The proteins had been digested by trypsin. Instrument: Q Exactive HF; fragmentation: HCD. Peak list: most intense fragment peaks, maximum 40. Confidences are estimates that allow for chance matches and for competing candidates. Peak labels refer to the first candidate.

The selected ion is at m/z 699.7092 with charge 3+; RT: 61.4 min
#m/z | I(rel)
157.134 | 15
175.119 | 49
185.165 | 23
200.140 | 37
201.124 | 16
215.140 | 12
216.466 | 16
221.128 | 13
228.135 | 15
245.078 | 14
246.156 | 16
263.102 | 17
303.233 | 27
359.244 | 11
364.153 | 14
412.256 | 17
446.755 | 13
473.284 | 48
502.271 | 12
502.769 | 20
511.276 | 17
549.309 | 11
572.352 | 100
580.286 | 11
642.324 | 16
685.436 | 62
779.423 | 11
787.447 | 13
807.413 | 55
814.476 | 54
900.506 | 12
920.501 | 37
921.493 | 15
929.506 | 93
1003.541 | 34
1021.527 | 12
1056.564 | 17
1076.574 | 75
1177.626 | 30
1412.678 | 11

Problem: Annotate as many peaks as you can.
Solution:
175.119: y(1)
246.156: y(2)
359.244: y(3)
473.284: y(4)
572.352: y(5)
685.436: y(6)
814.476: y(7)
929.506: y(8)
1076.574: y(9)
1177.626: y(10)
228.135: b(2)
412.256: b(3)
807.413: b(7)
920.501: b(8)
511.276: b(9) 2+
642.324: b(11) 2+
1412.678: b(12)
1003.541: b(9)-H2O
502.271: b(9)-H2O 2+
200.140: a(2)
215.140: internal IT
245.078: internal DE
263.102: internal FD
364.153: internal TFD

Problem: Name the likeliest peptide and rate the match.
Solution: NIK[+56.0262]HSGNITFDEIVNIAR [0.90]